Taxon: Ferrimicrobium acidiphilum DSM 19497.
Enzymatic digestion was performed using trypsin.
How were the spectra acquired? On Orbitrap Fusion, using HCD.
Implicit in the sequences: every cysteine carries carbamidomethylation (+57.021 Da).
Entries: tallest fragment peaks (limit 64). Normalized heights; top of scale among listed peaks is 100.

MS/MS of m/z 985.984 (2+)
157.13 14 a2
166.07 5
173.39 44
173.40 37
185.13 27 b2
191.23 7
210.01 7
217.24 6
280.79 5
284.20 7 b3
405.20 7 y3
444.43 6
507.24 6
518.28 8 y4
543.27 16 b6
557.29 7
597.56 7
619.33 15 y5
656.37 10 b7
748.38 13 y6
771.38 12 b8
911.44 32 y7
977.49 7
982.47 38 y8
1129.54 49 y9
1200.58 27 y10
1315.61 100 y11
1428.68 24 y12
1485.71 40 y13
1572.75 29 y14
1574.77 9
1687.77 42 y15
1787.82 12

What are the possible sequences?
* ALVDSGIDAFAYETLEEK: high, 99%

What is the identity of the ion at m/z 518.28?
Peak at m/z 518.28, assigned y4: the last 4 residues (LEEK), charge 1+.